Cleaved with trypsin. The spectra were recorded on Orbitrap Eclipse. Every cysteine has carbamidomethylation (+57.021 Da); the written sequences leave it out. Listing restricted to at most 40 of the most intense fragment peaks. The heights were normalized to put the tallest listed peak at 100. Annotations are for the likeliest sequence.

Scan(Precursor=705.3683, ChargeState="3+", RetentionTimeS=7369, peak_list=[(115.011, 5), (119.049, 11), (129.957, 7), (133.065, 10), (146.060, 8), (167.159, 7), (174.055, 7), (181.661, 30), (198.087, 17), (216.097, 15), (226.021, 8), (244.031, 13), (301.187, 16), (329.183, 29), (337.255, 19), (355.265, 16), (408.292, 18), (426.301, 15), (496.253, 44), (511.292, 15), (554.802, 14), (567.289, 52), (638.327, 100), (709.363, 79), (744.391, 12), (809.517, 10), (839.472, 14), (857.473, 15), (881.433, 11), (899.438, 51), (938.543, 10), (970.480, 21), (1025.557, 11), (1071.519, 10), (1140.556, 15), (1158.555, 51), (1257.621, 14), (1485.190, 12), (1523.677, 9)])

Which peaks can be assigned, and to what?
198.087 [b_3-H2O], 216.097 [b_3], 301.187 [a_4], 329.183 [b_4], 496.253 [y_4], 511.292 [b_6-H2O], 567.289 [y_5], 638.327 [y_6], 709.363 [y_7], 744.391 [b_8], 839.472 [b_9-H2O], 857.473 [b_9], 881.433 [y_8-H2O], 899.438 [y_8], 970.480 [y_9], 1025.557 [b_11-H2O], 1071.519 [y_10], 1140.556 [y_11-H2O], 1158.555 [y_11], 1257.621 [y_12]

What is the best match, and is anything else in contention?
ASGLTVSQLVSTAW(kyn)AAASSFR
Match probability: 90%